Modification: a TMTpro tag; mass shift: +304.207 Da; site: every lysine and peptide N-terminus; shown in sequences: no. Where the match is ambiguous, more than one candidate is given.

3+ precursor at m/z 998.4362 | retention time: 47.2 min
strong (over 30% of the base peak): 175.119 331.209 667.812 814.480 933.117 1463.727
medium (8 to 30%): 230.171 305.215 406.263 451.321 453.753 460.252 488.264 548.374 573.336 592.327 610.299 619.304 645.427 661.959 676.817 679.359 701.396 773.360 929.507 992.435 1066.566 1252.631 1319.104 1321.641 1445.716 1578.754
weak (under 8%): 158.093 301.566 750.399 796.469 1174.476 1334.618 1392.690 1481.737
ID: TGESARS[Phospho]EDDAAS[Phospho]GEHDIQIEGVR
ID confidence: 0.99
Alternatives: none close
Mods: phosphorylation on S7 and phosphorylation on S13
Calculated monoisotopic mass: 2992.2773 Da
Share of listed intensity explained: 72%
Taxon: Mus musculus
Marked peaks: 814.48 [y7+], 331.21 [y3+], 667.81 [b10-H3PO4++], 1463.73 [y14-H3PO4+], 175.12 [y1+], 610.30 [b9-H3PO4++], 1066.57 [y9+], 929.51 [y8+], 592.33 [b3+], 1578.75 [y15-H3PO4+], 1252.63 [y11+], 488.26 [b7-H3PO4++], 701.40 [y6+], 992.44 [precursor-H2O+++], 460.25 [y4+], 305.22 [cleaved tag], 679.36 [b4+], 573.34 [y5+], 453.75 [b6++], 406.26 [b1+], 1321.64 [y12-H3PO4+], 750.40 [b5+], 796.47 [y7-H2O+], 1392.69 [y13-H3PO4+], 1334.62 [b10-H3PO4+], 158.09 [y1-NH3+]

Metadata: The sample was prepared from Mus musculus. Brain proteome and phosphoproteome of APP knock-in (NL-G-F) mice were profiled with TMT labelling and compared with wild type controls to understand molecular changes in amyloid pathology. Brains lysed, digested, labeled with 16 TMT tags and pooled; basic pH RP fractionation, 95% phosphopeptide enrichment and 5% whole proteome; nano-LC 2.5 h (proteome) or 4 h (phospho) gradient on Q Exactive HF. The sample: material: brain. enzyme=trypsin. Instrument = Q Exactive HF; fragmentation = HCD.